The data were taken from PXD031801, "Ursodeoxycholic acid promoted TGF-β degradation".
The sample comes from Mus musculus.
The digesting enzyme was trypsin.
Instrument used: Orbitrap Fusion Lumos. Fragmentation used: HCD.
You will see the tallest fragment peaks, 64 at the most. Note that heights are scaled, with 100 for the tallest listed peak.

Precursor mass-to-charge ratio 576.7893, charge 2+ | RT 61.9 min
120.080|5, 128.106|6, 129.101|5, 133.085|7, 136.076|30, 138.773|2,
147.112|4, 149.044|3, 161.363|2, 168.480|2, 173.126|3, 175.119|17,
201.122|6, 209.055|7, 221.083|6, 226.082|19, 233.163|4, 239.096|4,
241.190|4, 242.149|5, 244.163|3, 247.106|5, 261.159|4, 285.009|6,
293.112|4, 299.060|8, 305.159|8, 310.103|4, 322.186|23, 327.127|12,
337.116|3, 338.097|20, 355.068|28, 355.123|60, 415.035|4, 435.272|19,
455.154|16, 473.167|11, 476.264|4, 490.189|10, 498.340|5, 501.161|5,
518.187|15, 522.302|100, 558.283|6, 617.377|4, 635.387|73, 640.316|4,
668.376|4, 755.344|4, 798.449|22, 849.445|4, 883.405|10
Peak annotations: y1 +R = 175.119, y2 +F = 322.186, y3 +L = 435.272, y4 +S = 522.302, y5 +L = 635.387, y6 +Y = 798.449, b2 +[Gln->pyro-Glu]-QN = 226.082, b3 +E = 355.123, b4 +Y = 518.187, y2-NH3 = 305.159, y5-H2O = 617.377, b2-NH3 = 209.055, b3-H2O = 337.116, b3-NH3 = 338.097, b4-NH3 = 501.161, a3 = 327.127, a4 = 490.189, internal LS-CO = 173.126, internal LS = 201.122, internal LF-CO = 233.163, internal LF = 261.159, internal EY = 293.112, Imm-F = 120.080, Imm-Y = 136.076
Assignment: [Gln->pyro-Glu]-QNEYLSLFR - 99%
Precursor error: +2.5 ppm
Share of listed intensity explained: 73%
Backbone bonds with an ion: 7 of 8
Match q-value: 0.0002
Protein: High affinity 3',5'-cyclic-AMP phosphodiesterase 7A (Pde7a, P70453)
Protein's organism: Mus musculus
Stretches of unproven order: Q1-N2